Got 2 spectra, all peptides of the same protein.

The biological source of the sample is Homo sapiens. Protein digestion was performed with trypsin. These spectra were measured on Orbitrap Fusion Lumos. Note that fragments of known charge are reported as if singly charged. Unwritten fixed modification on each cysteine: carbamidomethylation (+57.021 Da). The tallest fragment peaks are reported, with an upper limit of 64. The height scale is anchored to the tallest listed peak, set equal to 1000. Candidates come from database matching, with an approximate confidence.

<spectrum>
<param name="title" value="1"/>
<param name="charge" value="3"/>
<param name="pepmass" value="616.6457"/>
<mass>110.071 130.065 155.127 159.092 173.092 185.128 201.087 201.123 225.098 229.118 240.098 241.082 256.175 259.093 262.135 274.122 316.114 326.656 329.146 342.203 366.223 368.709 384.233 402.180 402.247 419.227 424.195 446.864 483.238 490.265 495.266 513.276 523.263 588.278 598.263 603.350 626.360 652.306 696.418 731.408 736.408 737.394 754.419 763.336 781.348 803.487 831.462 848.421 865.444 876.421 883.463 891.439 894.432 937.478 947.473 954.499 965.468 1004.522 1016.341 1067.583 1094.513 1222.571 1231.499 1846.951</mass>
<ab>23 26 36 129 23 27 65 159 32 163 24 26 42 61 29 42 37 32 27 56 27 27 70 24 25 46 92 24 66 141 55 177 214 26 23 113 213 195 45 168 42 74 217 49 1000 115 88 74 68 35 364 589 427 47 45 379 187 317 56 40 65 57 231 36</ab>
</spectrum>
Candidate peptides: {"HSQAVEELAEQLEQTK(+8)": 0.99}
Fragment annotation:
- imm(H), 110.071
- y1, 155.127
- AE-CO internal, 173.092
- LA internal, 185.128
- AE internal, 201.087
- VE-CO internal, 201.123
- b2, 225.098
- VE internal, 229.118
- EE-H2O internal, 241.082
- y2, 256.175
- EE internal, 259.093
- b5^2+, 262.135
- b6^2+, 326.656
- AEQ internal, 329.146
- y3-H2O, 366.223
- y6-H2O^2+, 368.709
- y3, 384.233
- b4, 424.195
- b9^2+, 483.238
- y4-H2O, 495.266
- y4, 513.276
- b5, 523.263
- y5, 626.360
- b6, 652.306
- y6-H2O, 736.408
- y6-NH3, 737.394
- y6, 754.419
- b7-H2O, 763.336
- b7, 781.348
- y7-H2O, 865.444
- b8-H2O, 876.421
- y7, 883.463
- b8, 894.432
- y8-NH3, 937.478
- y8, 954.499
- b9, 965.468
- y9, 1067.583
- b10, 1094.513
- b11, 1222.571

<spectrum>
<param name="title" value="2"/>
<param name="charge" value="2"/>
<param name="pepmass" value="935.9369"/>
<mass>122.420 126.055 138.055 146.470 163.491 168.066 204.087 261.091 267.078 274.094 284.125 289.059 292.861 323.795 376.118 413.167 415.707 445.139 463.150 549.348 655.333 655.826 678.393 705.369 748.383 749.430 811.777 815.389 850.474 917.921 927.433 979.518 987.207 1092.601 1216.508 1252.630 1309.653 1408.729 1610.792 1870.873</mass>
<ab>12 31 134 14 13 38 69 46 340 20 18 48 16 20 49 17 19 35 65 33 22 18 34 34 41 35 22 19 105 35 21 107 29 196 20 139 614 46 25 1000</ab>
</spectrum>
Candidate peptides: {"MEDSVGCLETAEEVK(+8)R(+10)": 0.99}
Fragment annotation:
- b2, 261.091
- b3, 376.118
- b4-H2O, 445.139
- b4, 463.150
- y4, 549.348
- y11^2+, 655.333
- y5, 678.393
- y13^2+, 748.383
- y6, 749.430
- y7, 850.474
- prec-NH3^2+, 927.433
- y8, 979.518
- y9, 1092.601
- y10, 1252.630
- y11, 1309.653
- y12, 1408.729
- y14, 1610.792
- prec, 1870.873

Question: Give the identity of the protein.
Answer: Myosin-9 (MYH9, P35579).